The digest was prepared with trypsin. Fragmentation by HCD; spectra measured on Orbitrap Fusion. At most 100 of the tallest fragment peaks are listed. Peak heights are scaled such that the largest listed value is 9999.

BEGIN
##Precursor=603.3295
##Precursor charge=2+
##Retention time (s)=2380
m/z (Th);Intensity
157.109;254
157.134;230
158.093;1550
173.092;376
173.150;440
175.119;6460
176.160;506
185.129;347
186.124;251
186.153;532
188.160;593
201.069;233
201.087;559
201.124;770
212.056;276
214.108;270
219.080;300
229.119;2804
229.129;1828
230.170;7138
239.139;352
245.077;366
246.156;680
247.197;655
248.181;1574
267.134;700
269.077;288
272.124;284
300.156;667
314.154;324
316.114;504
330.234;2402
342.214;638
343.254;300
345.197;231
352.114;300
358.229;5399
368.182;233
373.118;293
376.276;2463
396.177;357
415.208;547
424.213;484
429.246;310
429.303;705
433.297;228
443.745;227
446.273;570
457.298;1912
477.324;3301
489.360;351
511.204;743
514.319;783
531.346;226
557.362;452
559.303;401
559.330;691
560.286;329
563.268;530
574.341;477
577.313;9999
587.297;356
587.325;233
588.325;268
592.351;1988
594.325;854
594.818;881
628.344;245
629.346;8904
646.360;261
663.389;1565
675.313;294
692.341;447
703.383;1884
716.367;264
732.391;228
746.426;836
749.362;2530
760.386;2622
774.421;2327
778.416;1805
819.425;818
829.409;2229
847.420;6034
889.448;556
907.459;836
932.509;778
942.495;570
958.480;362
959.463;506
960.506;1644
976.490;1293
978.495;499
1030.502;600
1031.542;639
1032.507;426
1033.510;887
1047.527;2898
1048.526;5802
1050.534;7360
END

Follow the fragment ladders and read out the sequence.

The precursor m/z of 603.3295 at charge 2+ translates to a neutral mass of 1204.644 Da.

The y ions, taken from the C-terminus, build up from water plus a proton (19.018):
y1 175.119: +156.101 = R
y2 246.156: +71.037 = A
y4 446.273: +200.117 = possibly L/I + S, or T + V
y5 577.313: +131.040 = M
y6 692.341: +115.028 = D
y7 749.362: +57.021 = G
How far from the last y ion to MH+? 456.29 = possibly A + R, or L/I + N, or Q + V, after taking off the terminal +229.16

b series, reading in from the N-terminus, initial value a proton (1.007):
b1 358.229: +357.222 = Q with the terminal +229.16
b2 457.298: +99.069 = V
b3 514.319: +57.021 = G
b4 629.346: +115.027 = D
b5 760.386: +131.040 = M
b6 847.420: +87.034 = S
b7 960.506: +113.086 = L/I
b8 1031.542: +71.036 = A
The gap from the last b ion to the whole peptide (MH+, less water) is 156.10, which corresponds to R

With a calculated mass of 1204.644 Da, [TMT6plex]-QVGDMSLAR is the matched peptide. Note that the steps do not separate L from I.

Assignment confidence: confident
Explained peaks:
m/z 175.12: y1
m/z 246.16: y2
m/z 446.27: y4
m/z 577.31: y5
m/z 692.34: y6
m/z 749.36: y7
m/z 358.23: b1
m/z 457.30: b2
m/z 514.32: b3
m/z 629.35: b4
m/z 760.39: b5
m/z 847.42: b6
m/z 960.51: b7
m/z 1031.54: b8
m/z 157.11: y1-H2O
m/z 158.09: y1-NH3
m/z 229.13: y2-NH3
m/z 342.21: y3-NH3
m/z 429.25: y4-NH3
m/z 559.30: y5-H2O
m/z 560.29: y5-NH3
m/z 675.31: y6-NH3
m/z 829.41: b6-H2O
m/z 942.50: b7-H2O
m/z 330.23: a1
m/z 429.30: a2
m/z 732.39: a5
m/z 819.43: a6
m/z 932.51: a7
m/z 594.33: p-H2O++
m/z 594.82: p-NH3++
m/z 157.13: LA-CO internal
m/z 185.13: LA internal
m/z 201.07: MS-H2O internal
m/z 201.12: SL internal
m/z 219.08: MS internal
m/z 272.12: VGD internal
m/z 230.17: whole tag